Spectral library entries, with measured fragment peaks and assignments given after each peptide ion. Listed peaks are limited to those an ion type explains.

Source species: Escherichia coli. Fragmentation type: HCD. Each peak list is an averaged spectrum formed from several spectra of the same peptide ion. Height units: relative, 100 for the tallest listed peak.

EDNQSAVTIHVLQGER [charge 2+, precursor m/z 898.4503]
175.1188 / 18% [y1]
227.0655 / 7% [b2-H2O]
243.1087 / 10% [internal NQ]
245.0759 / 5% [b2]
341.1090 / 20% [b3-H2O]
358.1353 / 15% [internal DNQ]
359.1180 / 8% [b3]
361.1825 / 17% [y3]
469.1667 / 11% [b4-H2O]
487.1777 / 9% [b4]
489.2411 / 18% [y4]
556.2001 / 11% [b5-H2O]
557.1862 / 5% [b5-NH3]
574.2082 / 7% [b5]
576.3286 / 3% [y10++]
602.3246 / 43% [y5]
611.8453 / 5% [y11++]
627.2353 / 10% [b6-H2O]
628.2240 / 7% [b6-NH3]
645.2474 / 9% [b6]
655.3654 / 6% [y12++]
701.3935 / 30% [y6]
710.8825 / 8% [y13-NH3++]
719.3876 / 5% [y13++]
727.2873 / 5% [b7-NH3]
744.3125 / 5% [b7]
767.9001 / 4% [y14-NH3++]
776.4154 / 14% [y14++]
827.3489 / 6% [b8-H2O]
833.9243 / 4% [y15++]
838.4521 / 87% [y7]
889.4439 / 23% [precursor-H2O++]
889.9416 / 30% [precursor-NH3++]
940.4356 / 4% [b9-H2O]
951.5359 / 34% [y8]
1035.5568 / 4% [y9-NH3]
1052.5841 / 100% [y9]
1077.4932 / 3% [b10-H2O]
1095.5040 / 10% [b10]
1151.6522 / 51% [y10]
1194.5699 / 8% [b11]
1222.6898 / 38% [y11]
1307.6497 / 5% [b12]
1309.7209 / 49% [y12]
Probability correct: 99%

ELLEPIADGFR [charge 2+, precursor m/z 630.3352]
102.0554 / 18% [a1]
120.0810 / 21% [Imm-F]
157.1337 / 10% [internal IA-CO]
158.0924 / 7% [y1-NH3]
175.1192 / 26% [y1]
183.1494 / 23% [internal PI-CO]
185.1286 / 7% [internal IA]
199.1078 / 8% [internal EP-CO]
199.1807 / 5% [internal LL-CO]
211.1442 / 11% [internal PI]
215.1392 / 78% [a2]
225.1233 / 13% [b2-H2O]
227.1024 / 13% [internal EP]
227.1757 / 4% [internal LL]
243.1339 / 73% [b2]
282.1813 / 4% [internal PIA]
338.2083 / 11% [b3-H2O]
356.2186 / 8% [b3]
379.2088 / 55% [y3]
388.2087 / 17% [y7++]
397.2083 / 4% [internal PIAD]
494.2363 / 7% [y4]
565.2735 / 22% [y5]
678.3583 / 8% [y6]
775.4101 / 100% [y7]
886.4430 / 6% [y8-H2O]
904.4525 / 17% [y8]
1017.5375 / 14% [y9]
Probability correct: 99%

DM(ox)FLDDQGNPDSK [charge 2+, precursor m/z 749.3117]
101.0710 / 21% [Imm-Q]
120.0810 / 28% [Imm-F]
129.1024 / 51% [y1-H2O]
130.0867 / 21% [y1-NH3]
147.1131 / 44% [y1]
199.0721 / 19% [b2-CH4SO]
234.1452 / 39% [y2]
263.0699 / 100% [b2]
346.1413 / 10% [b3-CH4SO]
410.1379 / 21% [b3]
428.2147 / 13% [y4-H2O]
446.2248 / 66% [y4]
617.2930 / 13% [y6]
860.3831 / 9% [y8]
975.4067 / 13% [y9]
Probability correct: 99%

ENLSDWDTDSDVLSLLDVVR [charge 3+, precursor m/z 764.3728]
159.0916 / 7% [Imm-W]
175.1192 / 20% [y1]
187.1078 / 4% [internal DV-CO]
215.1028 / 3% [internal DV]
226.0824 / 8% [b2-H2O]
228.1344 / 3% [internal NL]
229.1182 / 3% [internal LD]
244.0928 / 17% [b2]
257.1610 / 3% [y2-NH3]
274.1874 / 7% [y2]
300.0828 / 3% [internal DSD-H2O]
318.0935 / 3% [internal DSD]
339.1664 / 13% [b3-H2O]
357.1767 / 7% [b3]
373.2559 / 21% [y3]
426.1984 / 5% [b4-H2O]
444.2100 / 3% [b4]
488.2830 / 37% [y4]
504.1733 / 3% [internal SDWD]
541.2254 / 5% [b5-H2O]
559.2355 / 6% [b5]
601.3673 / 57% [y5]
714.4516 / 32% [y6]
727.3045 / 6% [b6-H2O]
728.2949 / 6% [b6-NH3]
745.3128 / 9% [b6]
783.4706 / 3% [y7-H2O]
801.4832 / 100% [y7]
860.3385 / 7% [b7]
896.5571 / 3% [y8-H2O]
914.5678 / 58% [y8]
943.3786 / 3% [b8-H2O]
961.3877 / 3% [b8]
1013.6404 / 7% [y9]
1076.4160 / 4% [b9]
1128.6576 / 5% [y10]
1215.6958 / 4% [y11]
1260.4655 / 4% [b11-H2O]
1278.4755 / 19% [b11]
1360.5181 / 3% [b12-NH3]
1377.5446 / 6% [b12]
Probability correct: 99%